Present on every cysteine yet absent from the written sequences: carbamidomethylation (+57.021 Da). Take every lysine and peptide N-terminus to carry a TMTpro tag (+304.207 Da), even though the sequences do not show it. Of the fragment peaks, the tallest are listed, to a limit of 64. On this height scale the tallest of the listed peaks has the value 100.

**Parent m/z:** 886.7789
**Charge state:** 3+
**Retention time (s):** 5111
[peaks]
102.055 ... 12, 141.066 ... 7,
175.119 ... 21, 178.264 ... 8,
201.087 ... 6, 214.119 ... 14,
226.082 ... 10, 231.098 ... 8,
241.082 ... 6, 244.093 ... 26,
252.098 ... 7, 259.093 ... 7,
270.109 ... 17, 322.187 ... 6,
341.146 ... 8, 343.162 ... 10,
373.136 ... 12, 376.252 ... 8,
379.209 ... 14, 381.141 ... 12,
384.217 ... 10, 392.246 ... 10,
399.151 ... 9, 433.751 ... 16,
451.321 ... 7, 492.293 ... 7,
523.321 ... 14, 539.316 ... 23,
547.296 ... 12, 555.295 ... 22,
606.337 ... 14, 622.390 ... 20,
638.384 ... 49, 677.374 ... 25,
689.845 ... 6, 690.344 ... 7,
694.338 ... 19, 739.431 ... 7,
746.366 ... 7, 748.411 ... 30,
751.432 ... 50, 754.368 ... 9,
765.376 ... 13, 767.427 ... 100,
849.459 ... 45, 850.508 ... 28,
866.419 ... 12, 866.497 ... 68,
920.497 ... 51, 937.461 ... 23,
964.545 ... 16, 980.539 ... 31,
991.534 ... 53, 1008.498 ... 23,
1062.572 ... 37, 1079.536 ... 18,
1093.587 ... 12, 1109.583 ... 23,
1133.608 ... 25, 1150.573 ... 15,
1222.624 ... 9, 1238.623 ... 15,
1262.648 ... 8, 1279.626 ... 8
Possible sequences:
* SFVEVNEEGTEAAAATAANIGFR [90%]
PTMs: only the fixed ones; Theoretical neutral mass: 2657.3258 Da; Precursor mass error: -4.1 ppm; Source protein: NK13 (Serpinb6b, O08804); Position in protein: 322-344; Protein's organism: Mus musculus
Ions assigned: {"102.055": "imm. E", "175.119": "y1", "201.087": "internal-EA", "214.119": "internal-VN", "226.082": "internal-NE-H2O", "231.098": "internal-TE", "241.082": "internal-EE-H2O", "244.093": "internal-NE", "259.093": "internal-EE", "322.187": "y2", "343.162": "internal-EVN", "373.136": "internal-NEE", "379.209": "y3", "392.246": "b1", "492.293": "y4", "539.316": "b2", "606.337": "y5", "638.384": "b3", "677.374": "y6", "739.431": "a4", "748.411": "y7", "767.427": "b4", "849.459": "y8", "866.497": "b5", "920.497": "y9", "937.461": "y19-H2O++", "980.539": "b6", "991.534": "y10", "1062.572": "y11", "1109.583": "b7", "1133.608": "y12", "1238.623": "b8", "1262.648": "y13"}

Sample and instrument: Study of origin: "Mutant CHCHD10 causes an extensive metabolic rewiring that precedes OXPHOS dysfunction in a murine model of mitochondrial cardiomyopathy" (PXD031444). Species of origin: Mus musculus. Sample conditions: material: heart. Digestion of the proteins employed trypsin. Setup: Orbitrap Fusion Lumos, HCD.